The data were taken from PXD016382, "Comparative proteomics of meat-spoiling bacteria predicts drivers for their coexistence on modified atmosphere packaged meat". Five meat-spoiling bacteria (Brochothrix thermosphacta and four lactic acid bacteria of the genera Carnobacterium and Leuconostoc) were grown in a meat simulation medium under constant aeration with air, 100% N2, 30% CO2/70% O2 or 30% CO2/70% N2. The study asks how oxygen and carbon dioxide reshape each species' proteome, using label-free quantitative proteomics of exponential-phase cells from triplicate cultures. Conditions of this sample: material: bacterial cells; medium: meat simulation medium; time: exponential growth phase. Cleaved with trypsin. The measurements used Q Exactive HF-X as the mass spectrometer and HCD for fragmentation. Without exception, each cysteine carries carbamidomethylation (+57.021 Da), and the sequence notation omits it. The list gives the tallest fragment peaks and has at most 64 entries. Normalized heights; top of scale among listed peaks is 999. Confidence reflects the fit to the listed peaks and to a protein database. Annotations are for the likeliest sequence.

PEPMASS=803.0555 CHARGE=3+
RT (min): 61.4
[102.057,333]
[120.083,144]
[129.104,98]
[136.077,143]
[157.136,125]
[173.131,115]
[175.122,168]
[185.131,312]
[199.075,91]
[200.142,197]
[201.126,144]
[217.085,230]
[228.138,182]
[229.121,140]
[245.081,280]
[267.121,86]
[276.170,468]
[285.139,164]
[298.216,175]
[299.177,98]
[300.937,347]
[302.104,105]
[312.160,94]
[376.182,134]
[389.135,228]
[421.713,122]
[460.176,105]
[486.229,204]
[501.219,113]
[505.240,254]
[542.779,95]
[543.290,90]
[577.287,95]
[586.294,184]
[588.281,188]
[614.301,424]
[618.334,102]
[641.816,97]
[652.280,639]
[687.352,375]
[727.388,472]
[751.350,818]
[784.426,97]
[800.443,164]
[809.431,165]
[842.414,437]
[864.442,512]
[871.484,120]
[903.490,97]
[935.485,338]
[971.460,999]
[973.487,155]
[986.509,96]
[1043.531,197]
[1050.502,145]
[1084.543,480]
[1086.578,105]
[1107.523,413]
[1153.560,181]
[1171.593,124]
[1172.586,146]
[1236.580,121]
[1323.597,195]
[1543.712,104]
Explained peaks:
175.122 → y1
276.170 → y2
505.240 → y4
652.280 → y5
751.350 → y6
376.182 → y6^2+
864.442 → y7
1050.502 → y9
1107.523 → y10
1236.580 → y11
1323.597 → y12
285.139 → b2
501.219 → b4
614.301 → b5
727.388 → b6
842.414 → b7
421.713 → b7^2+
971.460 → b8
486.229 → b8^2+
1084.543 → b9
542.779 → b9^2+
586.294 → b10^2+
1543.712 → b14
588.281 → y5-CH4SO
687.352 → y6-CH4SO
986.509 → y9-CH4SO
1043.531 → y10-CH4SO
1153.560 → b10-H2O
577.287 → b10-H2O^2+
641.816 → b11-H2O^2+
157.136 → internal AL-CO
173.131 → internal LS-CO
185.131 → internal AL
199.075 → internal TD-H2O
201.126 → internal LS
217.085 → internal TD
229.121 → internal DI
245.081 → internal DE
302.104 → internal EGD
389.135 → internal SEGD
102.057 → Imm-E
120.083 → Imm-F
Proposed peptides:
1) HFTDILDELSEGDALVM(ox)NDTR | confident
PTMs: oxidation on M17 | Formula: C101H159N27O39S | Calculated monoisotopic mass: 2406.1009 Da | Explained intensity: 78% | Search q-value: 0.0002 | Species: Carnobacterium maltaromaticum | Measured neutral mass: 2406.145 Da | Order taken from the database: H1-F2, T3-D4, D13-A14, N18-D19